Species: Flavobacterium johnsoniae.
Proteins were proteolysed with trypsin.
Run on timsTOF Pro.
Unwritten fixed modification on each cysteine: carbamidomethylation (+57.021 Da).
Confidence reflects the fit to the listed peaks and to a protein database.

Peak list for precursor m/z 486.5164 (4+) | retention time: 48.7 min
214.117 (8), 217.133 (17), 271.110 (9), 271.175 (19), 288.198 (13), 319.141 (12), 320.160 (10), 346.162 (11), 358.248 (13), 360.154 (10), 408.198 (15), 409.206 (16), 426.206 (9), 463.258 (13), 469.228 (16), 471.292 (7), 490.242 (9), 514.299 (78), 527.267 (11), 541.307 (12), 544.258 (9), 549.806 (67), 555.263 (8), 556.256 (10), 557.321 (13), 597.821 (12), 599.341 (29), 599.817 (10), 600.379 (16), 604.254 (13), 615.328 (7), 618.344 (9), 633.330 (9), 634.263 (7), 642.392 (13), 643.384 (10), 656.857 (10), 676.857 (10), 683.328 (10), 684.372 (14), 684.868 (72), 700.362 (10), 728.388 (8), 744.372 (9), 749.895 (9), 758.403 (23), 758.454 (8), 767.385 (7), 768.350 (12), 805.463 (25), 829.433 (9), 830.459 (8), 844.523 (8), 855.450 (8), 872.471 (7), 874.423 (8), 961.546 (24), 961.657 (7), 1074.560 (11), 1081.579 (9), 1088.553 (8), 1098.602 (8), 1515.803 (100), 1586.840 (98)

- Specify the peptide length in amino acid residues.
  Residue count: 19.

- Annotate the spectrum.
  {"514.299": "y5+", "642.392": "y6+ +K", "805.463": "y7+ +Y", "961.546": "y9+ +GV", "1098.602": "y10+ +H", "549.806": "y10++", "599.341": "y11++ +V", "684.868": "y13++ +GN", "1515.803": "y14+ +F", "758.403": "y14++", "1586.840": "y15+ +A", "829.433": "y16++ +A", "1081.579": "y10-NH3+", "749.895": "y14-NH3++", "214.117": "int NV", "319.141": "int FGN", "320.160": "int GVY", "408.198": "int GNVH"}

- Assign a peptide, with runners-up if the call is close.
  TIAAAFGNVHGVYKPGNVK (prob. 99%)

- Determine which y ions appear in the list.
  y5, y6, y7, y9, y10, y11, y13, y14, y15 and y16.